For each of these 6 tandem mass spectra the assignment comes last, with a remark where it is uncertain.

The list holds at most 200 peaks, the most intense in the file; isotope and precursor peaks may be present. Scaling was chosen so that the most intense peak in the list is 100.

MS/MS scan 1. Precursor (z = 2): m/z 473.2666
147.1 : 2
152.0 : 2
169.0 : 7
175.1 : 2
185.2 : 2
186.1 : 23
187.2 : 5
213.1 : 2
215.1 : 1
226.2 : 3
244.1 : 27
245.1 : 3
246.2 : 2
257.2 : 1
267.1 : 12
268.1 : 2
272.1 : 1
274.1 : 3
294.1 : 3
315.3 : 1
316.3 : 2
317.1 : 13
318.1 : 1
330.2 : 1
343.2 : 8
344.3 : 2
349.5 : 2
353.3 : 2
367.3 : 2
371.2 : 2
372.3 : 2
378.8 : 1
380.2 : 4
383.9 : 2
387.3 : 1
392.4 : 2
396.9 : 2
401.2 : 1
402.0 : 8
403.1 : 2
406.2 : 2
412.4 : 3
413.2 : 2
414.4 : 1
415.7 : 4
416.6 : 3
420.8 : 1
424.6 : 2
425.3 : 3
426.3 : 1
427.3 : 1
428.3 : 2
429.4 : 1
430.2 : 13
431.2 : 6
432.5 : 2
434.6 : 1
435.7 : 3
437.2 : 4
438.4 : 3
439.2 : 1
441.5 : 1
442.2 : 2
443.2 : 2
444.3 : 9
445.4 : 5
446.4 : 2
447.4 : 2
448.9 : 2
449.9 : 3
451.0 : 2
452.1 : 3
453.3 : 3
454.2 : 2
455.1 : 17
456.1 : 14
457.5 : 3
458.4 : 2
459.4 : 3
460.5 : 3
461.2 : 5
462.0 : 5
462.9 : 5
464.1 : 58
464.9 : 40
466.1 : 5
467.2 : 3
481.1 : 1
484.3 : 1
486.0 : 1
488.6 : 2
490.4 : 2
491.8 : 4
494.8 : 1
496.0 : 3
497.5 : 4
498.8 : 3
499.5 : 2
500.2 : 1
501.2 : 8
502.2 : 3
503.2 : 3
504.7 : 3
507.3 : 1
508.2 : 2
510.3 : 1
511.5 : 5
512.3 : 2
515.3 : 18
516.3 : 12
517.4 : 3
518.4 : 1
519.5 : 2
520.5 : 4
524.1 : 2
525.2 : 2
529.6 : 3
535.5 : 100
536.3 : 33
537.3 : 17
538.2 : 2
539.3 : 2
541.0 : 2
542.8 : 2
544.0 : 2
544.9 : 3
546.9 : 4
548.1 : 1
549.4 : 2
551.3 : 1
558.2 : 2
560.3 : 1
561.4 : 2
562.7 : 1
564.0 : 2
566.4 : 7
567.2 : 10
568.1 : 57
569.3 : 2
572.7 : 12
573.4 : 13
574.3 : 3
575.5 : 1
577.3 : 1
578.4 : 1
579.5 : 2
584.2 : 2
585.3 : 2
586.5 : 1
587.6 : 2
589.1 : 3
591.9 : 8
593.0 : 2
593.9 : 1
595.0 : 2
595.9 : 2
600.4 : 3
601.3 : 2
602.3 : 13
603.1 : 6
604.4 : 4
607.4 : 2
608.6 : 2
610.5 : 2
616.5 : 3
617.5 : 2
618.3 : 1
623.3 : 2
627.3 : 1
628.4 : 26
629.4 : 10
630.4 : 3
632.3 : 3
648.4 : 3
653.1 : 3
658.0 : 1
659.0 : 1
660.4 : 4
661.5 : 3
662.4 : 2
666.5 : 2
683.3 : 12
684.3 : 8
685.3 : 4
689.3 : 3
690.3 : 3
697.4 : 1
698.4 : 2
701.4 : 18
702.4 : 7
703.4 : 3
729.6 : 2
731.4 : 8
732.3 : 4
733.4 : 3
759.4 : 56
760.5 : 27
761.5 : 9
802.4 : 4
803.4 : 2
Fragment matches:
244.1: y2 +PK
343.2: y3 +V
444.3: y4 +T
515.3: y5 +A
628.4: y6 +L
759.4: y7 +M
186.1: b2 +GQ
317.1: b3 +M
430.2: b4 +L
501.2: b5 +A
602.3: b6 +T
701.4: b7 +V
169.0: b2-NH3
585.3: b6-NH3
683.3: b7-H2O
464.1: p-H2O++
502.2: b5 13C
603.1: b6 13C
629.4: y6 13C
702.4: b7 13C
760.5: y7 13C
Assignment: GQMLATVPK picked at isotope +1
Certainty: 0.99
Not ruled out: nothing close
Modified residues: none; Formula: C41H73N11O12S; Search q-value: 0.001; Residues the ladder does not order: G1-Q2, P8-K9

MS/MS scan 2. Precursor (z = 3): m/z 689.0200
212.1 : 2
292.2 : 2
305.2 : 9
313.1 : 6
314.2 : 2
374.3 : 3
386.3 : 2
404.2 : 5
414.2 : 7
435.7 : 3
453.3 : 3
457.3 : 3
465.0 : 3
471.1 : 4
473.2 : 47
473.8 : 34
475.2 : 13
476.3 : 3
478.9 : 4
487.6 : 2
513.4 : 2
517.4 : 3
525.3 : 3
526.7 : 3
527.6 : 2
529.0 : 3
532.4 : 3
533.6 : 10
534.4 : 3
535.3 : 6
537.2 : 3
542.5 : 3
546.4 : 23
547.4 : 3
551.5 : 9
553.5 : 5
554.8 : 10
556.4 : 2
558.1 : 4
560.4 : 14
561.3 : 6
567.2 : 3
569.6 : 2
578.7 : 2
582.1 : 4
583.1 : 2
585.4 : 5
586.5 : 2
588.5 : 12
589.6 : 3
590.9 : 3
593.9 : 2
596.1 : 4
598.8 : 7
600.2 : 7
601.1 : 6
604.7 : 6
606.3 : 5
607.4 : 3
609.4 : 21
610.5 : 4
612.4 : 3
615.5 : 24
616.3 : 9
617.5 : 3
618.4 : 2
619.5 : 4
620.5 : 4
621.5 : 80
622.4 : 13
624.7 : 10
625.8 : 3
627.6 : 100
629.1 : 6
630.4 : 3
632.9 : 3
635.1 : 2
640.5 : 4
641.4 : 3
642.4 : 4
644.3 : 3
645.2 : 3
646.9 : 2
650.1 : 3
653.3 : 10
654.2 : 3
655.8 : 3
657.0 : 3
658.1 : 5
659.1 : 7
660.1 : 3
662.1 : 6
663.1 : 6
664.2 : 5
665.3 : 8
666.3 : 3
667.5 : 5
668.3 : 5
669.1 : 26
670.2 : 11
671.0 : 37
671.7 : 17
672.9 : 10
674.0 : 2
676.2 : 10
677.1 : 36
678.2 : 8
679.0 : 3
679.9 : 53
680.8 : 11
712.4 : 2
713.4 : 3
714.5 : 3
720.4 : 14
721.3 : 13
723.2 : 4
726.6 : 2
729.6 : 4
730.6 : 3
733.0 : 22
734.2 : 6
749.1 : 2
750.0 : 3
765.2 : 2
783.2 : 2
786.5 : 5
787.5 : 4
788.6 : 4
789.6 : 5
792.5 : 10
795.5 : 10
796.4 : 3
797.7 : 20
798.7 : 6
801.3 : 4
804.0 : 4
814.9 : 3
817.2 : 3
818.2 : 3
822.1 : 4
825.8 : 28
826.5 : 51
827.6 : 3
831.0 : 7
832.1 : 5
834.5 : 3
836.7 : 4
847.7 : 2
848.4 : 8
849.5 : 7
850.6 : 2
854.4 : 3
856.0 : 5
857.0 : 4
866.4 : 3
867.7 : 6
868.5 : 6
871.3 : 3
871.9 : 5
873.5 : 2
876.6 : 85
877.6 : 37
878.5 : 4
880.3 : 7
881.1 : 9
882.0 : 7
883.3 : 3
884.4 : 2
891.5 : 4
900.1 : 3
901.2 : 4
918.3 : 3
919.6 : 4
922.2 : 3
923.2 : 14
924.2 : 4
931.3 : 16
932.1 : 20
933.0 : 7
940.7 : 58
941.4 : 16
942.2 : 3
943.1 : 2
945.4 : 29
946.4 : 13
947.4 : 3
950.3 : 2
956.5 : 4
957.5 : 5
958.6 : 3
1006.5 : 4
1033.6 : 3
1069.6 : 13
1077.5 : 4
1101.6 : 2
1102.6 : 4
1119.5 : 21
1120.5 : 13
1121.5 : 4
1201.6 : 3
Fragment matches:
305.2: y3 +TGK
404.2: y4 +V
475.2: y5 +A
606.3: y6 +M
720.4: y7 +N
848.4: y8 +Q
945.4: y9 +P
473.2: y9++
554.8: y10++ +Y
676.2: y12++ +KD
733.0: y13++ +L
797.7: y14++ +E
825.8: y15++ +G
876.6: y16++ +T
940.7: y17++ +Q
627.6: y17+++
414.2: b4
713.4: b7 +GEL
956.5: b9 +KD
1119.5: b10 +Y
560.4: b10++
795.5: b14++
931.3: b17++ +AVT
476.3: y5 13C
946.4: y9 13C
1120.5: b10 13C
Assignment: ALQTGELKDYPQNMAVTGK picked at isotope +1
Certainty: 0.99
Not ruled out: nothing close
Modified residues: none; Formula: C89H146N24O30S; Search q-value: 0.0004; Residues the ladder does not order: A1-L2, K8-D9, G18-K19

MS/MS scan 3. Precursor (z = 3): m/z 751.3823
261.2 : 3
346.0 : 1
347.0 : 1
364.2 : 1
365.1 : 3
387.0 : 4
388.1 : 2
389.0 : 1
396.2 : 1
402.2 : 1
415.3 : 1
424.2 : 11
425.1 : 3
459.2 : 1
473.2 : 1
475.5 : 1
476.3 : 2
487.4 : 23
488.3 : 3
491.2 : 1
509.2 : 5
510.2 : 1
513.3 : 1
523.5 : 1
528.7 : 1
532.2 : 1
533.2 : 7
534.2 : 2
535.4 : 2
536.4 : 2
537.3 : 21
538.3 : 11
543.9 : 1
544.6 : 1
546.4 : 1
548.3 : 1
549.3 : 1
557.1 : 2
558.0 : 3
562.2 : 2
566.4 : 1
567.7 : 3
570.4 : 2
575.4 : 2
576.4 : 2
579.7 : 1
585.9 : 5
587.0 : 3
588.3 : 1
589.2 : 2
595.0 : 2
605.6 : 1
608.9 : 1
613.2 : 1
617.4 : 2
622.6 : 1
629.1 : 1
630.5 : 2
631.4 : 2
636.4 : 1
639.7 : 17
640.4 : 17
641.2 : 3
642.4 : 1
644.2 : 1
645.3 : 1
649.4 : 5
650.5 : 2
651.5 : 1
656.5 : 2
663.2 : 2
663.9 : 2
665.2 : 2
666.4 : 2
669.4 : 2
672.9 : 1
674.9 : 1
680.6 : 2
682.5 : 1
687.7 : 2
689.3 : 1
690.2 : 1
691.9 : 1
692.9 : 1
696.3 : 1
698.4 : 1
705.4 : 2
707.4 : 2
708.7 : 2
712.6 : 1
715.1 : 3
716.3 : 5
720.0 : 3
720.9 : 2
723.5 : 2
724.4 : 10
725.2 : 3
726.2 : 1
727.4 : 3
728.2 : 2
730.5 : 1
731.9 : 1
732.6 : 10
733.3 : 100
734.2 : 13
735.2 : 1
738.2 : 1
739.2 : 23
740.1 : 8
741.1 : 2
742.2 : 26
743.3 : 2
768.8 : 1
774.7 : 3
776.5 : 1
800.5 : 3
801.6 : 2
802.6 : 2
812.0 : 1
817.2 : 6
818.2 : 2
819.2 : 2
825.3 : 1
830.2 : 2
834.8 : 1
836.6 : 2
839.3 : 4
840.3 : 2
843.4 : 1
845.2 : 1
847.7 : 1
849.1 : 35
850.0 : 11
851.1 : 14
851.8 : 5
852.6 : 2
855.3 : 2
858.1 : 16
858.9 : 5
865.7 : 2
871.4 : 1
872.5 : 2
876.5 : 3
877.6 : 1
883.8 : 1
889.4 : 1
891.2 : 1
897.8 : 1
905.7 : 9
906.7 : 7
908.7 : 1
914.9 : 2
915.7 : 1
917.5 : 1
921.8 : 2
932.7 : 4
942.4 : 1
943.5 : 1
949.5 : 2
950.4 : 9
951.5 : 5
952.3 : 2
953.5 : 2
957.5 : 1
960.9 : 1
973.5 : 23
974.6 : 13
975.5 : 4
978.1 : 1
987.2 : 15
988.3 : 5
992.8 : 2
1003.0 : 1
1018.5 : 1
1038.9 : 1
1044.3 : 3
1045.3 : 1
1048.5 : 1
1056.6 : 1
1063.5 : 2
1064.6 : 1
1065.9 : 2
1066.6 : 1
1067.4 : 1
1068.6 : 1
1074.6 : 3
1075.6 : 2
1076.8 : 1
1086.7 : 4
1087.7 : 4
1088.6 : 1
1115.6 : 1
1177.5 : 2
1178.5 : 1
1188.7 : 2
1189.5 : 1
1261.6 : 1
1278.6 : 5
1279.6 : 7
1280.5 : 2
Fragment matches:
562.2: y5
649.4: y6 +S
876.5: y9 +GGI
973.5: y10 +P
487.4: y10++
1074.6: y11 +T
858.1: y17++
424.2: b3 +M[+15.9949]LY
537.3: b4 +I
950.4: b8
1063.5: b9 +L
1177.5: b10 +N
1278.6: b11 +T
639.7: b11++
849.1: y17-H2O++
905.7: y18-H2O++
987.2: b19-H2O++ or y19-H2O++
425.1: b3 13C
650.5: y6 13C
877.6: y9 13C
951.5: b8 13C
974.6: y10 13C
1064.6: b9 13C
1075.6: y11 13C
1178.5: b10 13C
Assignment: M[+15.9949]LYIPSNDLNTPGGISSTLNK picked at isotope +1
Certainty: 0.99
Not ruled out: nothing close
Modified residues: oxidation on M1; Formula: C97H159N25O34S; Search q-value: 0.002; Residues the ladder does not order: M1-Y3, P5-D8, G13-I15, S17-K21

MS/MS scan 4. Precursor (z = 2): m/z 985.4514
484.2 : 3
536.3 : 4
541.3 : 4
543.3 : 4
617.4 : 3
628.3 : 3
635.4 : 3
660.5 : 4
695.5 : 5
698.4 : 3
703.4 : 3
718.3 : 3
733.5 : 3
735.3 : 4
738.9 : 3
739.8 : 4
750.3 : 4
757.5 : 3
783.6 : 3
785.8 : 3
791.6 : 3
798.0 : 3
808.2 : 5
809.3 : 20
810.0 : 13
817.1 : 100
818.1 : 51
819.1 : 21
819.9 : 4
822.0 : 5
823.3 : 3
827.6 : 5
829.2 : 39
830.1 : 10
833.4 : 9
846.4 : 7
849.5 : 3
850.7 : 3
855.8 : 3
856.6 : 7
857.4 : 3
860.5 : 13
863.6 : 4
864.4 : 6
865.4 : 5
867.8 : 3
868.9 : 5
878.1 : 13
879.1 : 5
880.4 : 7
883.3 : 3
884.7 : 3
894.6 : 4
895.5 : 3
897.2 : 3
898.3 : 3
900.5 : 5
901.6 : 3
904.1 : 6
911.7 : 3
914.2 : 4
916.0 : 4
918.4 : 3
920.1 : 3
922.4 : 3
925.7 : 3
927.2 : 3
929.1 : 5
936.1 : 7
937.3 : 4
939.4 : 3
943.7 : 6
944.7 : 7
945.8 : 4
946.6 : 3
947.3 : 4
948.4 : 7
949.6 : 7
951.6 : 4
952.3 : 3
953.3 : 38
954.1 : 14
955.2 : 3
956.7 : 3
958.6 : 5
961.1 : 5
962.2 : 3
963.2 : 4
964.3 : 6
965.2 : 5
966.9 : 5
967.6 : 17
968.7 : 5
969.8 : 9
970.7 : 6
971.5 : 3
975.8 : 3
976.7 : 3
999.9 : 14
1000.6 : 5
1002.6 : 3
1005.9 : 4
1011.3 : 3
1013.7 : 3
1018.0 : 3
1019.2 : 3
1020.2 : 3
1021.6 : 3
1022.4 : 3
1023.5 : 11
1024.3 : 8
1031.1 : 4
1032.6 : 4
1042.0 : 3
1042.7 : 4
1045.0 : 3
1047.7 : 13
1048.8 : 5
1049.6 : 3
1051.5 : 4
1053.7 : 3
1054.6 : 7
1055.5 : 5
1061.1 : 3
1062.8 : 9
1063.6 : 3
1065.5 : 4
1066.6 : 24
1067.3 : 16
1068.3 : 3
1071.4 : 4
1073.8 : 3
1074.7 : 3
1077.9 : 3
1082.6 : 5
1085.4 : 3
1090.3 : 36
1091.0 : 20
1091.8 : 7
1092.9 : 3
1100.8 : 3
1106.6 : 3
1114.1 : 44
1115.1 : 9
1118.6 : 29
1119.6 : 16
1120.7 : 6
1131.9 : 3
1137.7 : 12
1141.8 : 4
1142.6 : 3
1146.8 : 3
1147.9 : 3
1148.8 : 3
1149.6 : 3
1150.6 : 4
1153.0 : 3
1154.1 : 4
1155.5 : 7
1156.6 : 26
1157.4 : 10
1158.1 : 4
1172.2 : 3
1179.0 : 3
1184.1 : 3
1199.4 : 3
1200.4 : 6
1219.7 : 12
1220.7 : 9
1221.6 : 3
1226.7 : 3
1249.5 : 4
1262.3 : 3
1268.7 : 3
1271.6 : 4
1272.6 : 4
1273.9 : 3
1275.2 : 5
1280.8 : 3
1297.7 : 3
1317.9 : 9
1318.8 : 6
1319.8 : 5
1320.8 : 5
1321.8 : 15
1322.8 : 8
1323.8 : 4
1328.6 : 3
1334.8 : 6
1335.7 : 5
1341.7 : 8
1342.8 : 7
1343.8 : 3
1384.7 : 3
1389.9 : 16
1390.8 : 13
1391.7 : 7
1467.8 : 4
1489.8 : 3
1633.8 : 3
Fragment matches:
698.4: y6
1118.6: y10
1219.7: y11 +T
878.1: y15++
635.4: b5
750.3: b6 +D
948.4: b8 +TP
1271.6: b11 +GHE
809.3: y7-H2O
833.4: b7-H2O
1119.6: y10 13C
1220.7: y11 13C
Assignment: TIC[+57.0215]FLDTPGHEAFSAM[+15.9949]R picked at isotope +1
Certainty: 0.55
Not ruled out: another sequence or form (0.45)

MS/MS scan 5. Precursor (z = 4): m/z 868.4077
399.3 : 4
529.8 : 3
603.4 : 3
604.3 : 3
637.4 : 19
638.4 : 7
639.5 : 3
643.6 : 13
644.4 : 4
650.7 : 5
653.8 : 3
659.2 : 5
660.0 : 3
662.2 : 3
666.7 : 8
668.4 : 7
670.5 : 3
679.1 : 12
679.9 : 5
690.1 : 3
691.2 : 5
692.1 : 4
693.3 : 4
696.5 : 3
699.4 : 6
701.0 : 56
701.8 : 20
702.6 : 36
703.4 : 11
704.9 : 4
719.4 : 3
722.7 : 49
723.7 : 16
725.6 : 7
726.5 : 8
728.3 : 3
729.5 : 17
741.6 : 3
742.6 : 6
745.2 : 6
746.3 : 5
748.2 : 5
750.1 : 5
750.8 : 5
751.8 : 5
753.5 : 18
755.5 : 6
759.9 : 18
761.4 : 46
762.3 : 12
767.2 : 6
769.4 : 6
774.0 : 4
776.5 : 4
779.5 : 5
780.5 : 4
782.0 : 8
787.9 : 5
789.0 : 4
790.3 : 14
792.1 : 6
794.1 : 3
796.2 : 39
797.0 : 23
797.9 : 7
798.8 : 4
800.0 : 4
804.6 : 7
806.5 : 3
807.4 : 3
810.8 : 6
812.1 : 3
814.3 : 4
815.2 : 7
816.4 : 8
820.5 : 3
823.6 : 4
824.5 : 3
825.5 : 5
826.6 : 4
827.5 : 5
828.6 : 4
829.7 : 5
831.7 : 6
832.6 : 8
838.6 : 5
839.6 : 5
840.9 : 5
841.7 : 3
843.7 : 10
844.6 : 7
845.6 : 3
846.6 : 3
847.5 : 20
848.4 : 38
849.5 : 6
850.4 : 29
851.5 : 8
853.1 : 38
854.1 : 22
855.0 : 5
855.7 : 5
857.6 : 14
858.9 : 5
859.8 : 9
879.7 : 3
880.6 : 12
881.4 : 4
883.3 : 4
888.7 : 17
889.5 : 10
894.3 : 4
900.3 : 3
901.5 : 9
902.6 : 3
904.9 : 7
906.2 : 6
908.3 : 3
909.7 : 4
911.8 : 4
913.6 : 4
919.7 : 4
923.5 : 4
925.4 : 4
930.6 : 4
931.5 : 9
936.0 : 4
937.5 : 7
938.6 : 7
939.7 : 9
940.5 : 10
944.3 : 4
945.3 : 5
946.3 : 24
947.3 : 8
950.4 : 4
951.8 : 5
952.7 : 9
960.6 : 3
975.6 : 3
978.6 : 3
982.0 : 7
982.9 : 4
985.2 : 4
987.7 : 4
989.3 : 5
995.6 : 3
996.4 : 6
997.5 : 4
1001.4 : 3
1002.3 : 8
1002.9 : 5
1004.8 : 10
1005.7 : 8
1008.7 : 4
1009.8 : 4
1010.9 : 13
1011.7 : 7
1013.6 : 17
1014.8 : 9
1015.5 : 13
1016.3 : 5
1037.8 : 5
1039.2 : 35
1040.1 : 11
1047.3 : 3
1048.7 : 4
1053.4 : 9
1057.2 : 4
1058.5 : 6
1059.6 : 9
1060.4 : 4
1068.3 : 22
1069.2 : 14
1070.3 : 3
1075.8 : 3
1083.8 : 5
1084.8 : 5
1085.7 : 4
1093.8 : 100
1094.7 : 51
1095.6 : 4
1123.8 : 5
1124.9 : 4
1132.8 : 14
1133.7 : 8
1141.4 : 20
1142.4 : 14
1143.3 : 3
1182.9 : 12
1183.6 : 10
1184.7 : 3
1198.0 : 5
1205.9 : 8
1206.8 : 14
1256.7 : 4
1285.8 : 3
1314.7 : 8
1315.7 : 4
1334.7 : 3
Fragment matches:
637.4: y6
823.6: y8 +SV
960.6: y9 +H
643.6: y12++ +PVE
679.1: y13++ +A
722.7: y14++ +S
796.2: y15++ +F
853.1: y16++ +N
888.7: y17++ +A
946.3: y18++ +D
1010.9: y19++ +E
1068.3: y20++ +D
1132.8: y21++ +E
1058.5: b10
1013.6: b18++
1141.4: b21++ +SAP
1314.7: b24-H2O++
638.4: y6 13C
Assignment: AKINGPDM[+15.9949]SQFEDEDANFSAPVEHSVPAPQPK picked at isotope +2
Certainty: 0.45
Not ruled out: AKIN[+0.9840]GPDM[+15.9949]SQFEDEDANFSAPVEHSVPAPQPK picked at isotope +1 (0.35); AKINGPDM[+15.9949]SQFEDEDAN[+0.9840]FSAPVEHSVPAPQPK picked at isotope +1 (0.05)
The extra dalton could be deamidation or an isotope peak.

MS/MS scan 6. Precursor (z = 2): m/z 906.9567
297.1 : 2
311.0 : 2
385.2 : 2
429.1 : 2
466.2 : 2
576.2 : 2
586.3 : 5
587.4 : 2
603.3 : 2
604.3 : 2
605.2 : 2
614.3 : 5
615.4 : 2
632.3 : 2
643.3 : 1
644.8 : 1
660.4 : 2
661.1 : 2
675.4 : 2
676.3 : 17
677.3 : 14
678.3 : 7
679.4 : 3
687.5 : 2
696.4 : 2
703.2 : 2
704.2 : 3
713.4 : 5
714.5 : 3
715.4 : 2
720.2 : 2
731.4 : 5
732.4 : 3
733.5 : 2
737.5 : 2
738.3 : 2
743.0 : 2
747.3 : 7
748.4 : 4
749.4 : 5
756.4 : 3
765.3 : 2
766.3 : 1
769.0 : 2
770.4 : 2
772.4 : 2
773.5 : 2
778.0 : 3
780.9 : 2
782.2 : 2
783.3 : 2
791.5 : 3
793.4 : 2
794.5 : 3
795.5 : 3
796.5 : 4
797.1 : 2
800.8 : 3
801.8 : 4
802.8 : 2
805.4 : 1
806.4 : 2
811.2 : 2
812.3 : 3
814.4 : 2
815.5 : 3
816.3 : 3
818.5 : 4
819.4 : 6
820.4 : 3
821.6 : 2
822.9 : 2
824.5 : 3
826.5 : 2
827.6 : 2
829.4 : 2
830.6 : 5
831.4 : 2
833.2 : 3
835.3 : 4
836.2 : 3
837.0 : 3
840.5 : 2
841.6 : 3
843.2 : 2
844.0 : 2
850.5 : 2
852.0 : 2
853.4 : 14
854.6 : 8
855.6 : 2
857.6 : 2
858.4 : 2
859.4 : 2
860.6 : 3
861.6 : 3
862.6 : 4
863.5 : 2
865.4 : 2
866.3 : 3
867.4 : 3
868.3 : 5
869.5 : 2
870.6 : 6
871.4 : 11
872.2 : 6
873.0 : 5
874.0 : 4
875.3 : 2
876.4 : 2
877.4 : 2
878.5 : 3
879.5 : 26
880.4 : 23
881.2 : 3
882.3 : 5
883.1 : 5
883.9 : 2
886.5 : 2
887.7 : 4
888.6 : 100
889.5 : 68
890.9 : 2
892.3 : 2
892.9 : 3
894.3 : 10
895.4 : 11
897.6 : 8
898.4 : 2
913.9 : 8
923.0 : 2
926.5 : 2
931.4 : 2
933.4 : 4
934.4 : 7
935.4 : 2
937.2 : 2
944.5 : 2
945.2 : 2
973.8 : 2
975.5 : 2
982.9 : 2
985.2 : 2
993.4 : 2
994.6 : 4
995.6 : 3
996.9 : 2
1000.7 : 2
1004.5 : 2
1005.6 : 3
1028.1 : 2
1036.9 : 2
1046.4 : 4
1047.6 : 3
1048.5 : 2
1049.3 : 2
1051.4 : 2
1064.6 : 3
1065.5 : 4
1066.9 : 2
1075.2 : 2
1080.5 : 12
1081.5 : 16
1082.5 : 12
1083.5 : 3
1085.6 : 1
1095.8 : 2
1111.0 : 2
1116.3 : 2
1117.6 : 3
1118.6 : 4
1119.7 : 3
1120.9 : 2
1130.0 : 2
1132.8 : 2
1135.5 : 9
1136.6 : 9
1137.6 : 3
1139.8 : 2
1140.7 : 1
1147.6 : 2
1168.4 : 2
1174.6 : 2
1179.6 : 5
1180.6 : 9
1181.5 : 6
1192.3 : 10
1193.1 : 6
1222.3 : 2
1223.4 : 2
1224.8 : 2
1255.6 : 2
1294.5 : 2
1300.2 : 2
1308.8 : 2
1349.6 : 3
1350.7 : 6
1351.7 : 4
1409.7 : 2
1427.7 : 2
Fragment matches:
676.3: y5
747.3: y6 +A
818.5: y7 +A
933.4: y8 +D
1080.5: y9 +F
1179.6: y10 +V
1349.6: y12 +GL
632.3: b7
731.4: b8 +V
878.5: b9 +F
993.4: b10 +D
1064.6: b11 +A
1135.5: b12 +A
614.3: b7-H2O
713.4: b8-H2O
1117.6: b12-H2O
714.5: b8-H2O 13C
748.4: y6 13C
Assignment: YGLGAGLVFDAAPIC[+57.0215]MR picked at isotope +2
Certainty: 0.90
Not ruled out: nothing close
Modified residues: carbamidomethylation on C15; Formula: C81H127N21O22S2; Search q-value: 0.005; Residues the ladder does not order: Y1-A5, G6-L7, P13-R17

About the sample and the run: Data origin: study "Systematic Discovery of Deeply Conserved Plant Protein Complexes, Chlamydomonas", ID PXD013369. Sample source (organism): Chlamydomonas reinhardtii. Co-fractionation mass spectrometry (CF-MS) of Chlamydomonas reinhardtii native protein extracts, used to find conserved plant protein complexes. Whole-organism extract of strain UTEX 90 was separated by size exclusion and by ion exchange chromatography. An attempted nuclear extract of the cell-wall-less strain UTEX 2337 was separated by size exclusion. Each fraction was analysed by LC-MS/MS. Digestion: trypsin. Low-resolution MS/MS; allow 0.5 m/z on fragment masses.